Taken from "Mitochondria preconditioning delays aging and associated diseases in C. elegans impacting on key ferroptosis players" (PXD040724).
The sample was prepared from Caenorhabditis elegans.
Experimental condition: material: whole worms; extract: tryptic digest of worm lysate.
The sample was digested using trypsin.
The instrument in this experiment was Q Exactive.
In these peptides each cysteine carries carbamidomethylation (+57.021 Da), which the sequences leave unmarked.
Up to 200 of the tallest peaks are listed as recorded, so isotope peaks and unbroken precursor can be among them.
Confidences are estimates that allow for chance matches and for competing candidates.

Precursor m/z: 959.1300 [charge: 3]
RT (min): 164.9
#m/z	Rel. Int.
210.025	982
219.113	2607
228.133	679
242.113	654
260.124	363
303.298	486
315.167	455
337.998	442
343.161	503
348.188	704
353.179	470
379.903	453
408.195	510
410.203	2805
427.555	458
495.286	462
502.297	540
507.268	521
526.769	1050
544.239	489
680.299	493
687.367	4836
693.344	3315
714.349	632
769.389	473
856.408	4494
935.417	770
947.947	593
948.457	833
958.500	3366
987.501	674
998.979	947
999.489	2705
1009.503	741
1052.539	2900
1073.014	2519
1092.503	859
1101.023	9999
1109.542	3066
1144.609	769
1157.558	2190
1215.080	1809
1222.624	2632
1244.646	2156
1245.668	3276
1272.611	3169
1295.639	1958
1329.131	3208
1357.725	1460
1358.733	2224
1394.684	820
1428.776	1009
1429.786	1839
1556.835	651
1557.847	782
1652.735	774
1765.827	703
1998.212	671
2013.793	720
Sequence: AFLDN[+0.9840]LGFTSREEGDLGPVYGFQWR [high, 98%]
PTMs: deamidation on N5
Share of listed intensity explained: 46%
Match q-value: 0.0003
Observed mass: 2874.368 Da
Order taken from the database: A1-F2, L3-D4, G7-F8, S10-E13, G14-D15, P18-V19, G21-R25
Fragment matches:
y19++	1101.02
y6	856.41
y5	693.34
y23++	1329.13
y9	1109.54
y8	1052.54
y10	1222.62
b2	219.11
y20++	1157.56
y21++	1215.08
y8++	526.77
y17++	998.98
y19-NH3++	1092.50
y16++	948.46
y12	1394.68
b7-H2O	714.35
internal GDLG	343.16
b5-H2O	544.24